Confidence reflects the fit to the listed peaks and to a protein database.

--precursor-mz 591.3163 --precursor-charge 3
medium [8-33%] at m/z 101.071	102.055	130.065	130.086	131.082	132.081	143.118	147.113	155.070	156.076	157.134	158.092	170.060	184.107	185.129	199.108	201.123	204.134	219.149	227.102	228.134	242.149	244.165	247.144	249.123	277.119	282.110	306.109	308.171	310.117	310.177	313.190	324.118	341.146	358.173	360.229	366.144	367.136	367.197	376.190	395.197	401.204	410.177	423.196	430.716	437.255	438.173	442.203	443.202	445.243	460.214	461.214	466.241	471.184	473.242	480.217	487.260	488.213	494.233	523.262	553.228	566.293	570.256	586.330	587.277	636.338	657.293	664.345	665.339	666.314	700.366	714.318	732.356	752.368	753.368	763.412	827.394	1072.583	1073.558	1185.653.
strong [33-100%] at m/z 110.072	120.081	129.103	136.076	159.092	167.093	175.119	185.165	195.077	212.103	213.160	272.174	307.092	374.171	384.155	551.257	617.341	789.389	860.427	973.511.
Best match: NPEFVLVLAGDH[+57.0215]IYK, probability 70%; other, probability 30%
Neutral mass: 1770.927 Da
Interpreted peaks: y1 = 147.113, y2 = 310.177, y4 = 617.341, y6 = 789.389, y6++ = 395.197, y7 = 860.427, y7++ = 430.716, y8 = 973.511, y8++ = 487.260, y9 = 1072.583, y10 = 1185.653, b2 = 212.103, b3 = 341.146, b4 = 488.213, b5 = 587.277, b6 = 700.366, y1-H2O = 129.103, y1-NH3 = 130.086, y5-NH3++ = 358.173, b2-NH3 = 195.077, b3-NH3 = 324.118, b4-NH3 = 471.184, b5-NH3 = 570.256, a2 = 184.107, int. LAG = 242.149, int. FVL = 360.229, int. GDH[+57.0215] = 367.136, int. PEF = 374.171, int. DH[+57.0215]I = 423.196, int. AGDH[+57.0215] = 438.173, int. PEFV = 473.242, int. GDH[+57.0215]I = 480.217, immonium E = 102.055, immonium H = 110.072, immonium F = 120.081, immonium Y = 136.076

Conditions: The sample is from Methylomonas sp. Recorded for this sample: strain: DH-1; material: cells; medium: nitrate mineral salts medium with 20% methane. enzyme=trypsin. Peptides were fragmented with HCD and the spectra were recorded on Q Exactive Plus.